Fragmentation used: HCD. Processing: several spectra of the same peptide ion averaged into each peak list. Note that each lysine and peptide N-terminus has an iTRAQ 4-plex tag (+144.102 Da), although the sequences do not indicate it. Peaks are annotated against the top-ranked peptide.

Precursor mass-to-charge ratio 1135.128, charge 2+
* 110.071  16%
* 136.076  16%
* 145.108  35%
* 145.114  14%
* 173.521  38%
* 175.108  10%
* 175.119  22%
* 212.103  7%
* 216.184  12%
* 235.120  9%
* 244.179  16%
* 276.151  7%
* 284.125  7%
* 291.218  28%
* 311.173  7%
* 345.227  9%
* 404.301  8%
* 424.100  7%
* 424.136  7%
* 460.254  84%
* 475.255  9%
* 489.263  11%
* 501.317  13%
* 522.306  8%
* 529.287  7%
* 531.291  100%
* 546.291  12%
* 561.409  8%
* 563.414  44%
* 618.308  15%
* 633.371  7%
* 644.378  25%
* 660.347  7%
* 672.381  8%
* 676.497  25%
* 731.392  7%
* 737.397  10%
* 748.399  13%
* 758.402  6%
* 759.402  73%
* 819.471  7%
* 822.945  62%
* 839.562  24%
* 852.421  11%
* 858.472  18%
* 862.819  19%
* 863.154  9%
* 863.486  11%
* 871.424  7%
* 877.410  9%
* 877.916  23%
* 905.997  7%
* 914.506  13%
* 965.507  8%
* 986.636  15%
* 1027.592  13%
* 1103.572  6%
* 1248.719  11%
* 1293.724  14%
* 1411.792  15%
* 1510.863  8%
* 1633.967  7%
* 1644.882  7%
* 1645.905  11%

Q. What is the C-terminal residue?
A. K = lysine.

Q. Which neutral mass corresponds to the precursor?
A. It comes to 2268.241 Da, via (m/z − 1.00728) × 2.

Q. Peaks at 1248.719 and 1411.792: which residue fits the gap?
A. The interval measures 163.073 and matches tyrosine (Y), residue mass 163.063.

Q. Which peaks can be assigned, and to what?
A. 531.291 [b4] | 460.254 [b3] | 759.402 [b6] | 563.414 [y2] | 145.108 [cleaved tag] | 291.218 [y1] | 644.378 [b5] | 676.497 [y3] | 839.562 [y4] | 858.472 [b7] | 136.076 [imm. Y] | 244.179 [b1] | 986.636 [y5] | 1411.792 [y8] | 216.184 [a1] | 1248.719 [y7] | 345.227 [b2] | 1510.863 [y9]

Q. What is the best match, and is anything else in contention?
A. VTDAIDVYDFFYIKK, probability 0.99

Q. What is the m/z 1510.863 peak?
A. The annotation at m/z 1510.863 is y9, which stands for the last 9 residues (VYDFFYIKK), charge 1+.

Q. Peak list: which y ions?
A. y1, y2, y3, y4, y5, y7, y8 and y9.

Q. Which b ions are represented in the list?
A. b1, b2, b3, b4, b5, b6 and b7.